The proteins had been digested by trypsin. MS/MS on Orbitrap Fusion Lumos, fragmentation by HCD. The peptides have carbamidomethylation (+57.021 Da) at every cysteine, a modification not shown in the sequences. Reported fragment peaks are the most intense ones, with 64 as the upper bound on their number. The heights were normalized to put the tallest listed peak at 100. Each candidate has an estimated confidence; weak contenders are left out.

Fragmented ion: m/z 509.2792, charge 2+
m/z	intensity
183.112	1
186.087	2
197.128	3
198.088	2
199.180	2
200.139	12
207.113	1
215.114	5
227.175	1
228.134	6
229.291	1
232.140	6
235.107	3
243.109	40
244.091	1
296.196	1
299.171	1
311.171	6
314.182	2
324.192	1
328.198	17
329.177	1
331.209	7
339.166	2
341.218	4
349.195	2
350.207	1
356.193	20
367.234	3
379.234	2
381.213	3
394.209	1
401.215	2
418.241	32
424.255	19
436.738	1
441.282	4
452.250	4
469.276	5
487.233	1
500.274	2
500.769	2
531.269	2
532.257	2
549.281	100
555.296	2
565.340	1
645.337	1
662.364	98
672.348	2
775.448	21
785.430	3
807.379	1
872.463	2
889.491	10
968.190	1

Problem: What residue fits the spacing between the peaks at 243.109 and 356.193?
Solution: Between the peaks lies a gap of 113.084, matching leucine or isoleucine (L/I), for which the residue mass is 113.084.

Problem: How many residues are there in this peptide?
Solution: Length: 10 residues.

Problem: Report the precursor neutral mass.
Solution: 1016.544 Da [(m/z − 1.00728) × 2].

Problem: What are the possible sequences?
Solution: GANLLMSVGR, 0.99

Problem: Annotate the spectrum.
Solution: y2 +GR at 232.14, y3 +V at 331.21, y4 +S at 418.24, y5 +M at 549.28, y6 +L at 662.36, y7 +L at 775.45, y8 +N at 889.49, b3 +GAN at 243.11, b4 +L at 356.19, b5 +L at 469.28, y3-NH3 at 314.18, y4-NH3 at 401.22, y5-H2O at 531.27, y5-NH3 at 532.26, y6-NH3 at 645.34, y8-NH3 at 872.46, y8-NH3^2 at 436.74, b4-NH3 at 339.17, b5-NH3 at 452.25, a3 at 215.11, a4 at 328.20, a5 at 441.28, precursor-H2O^2 at 500.27, precursor-NH3^2 at 500.77, internal AN at 186.09, internal LL-CO at 199.18, internal NL-CO at 200.14, internal LL at 227.18, internal NL at 228.13, internal ANL at 299.17, internal NLL at 341.22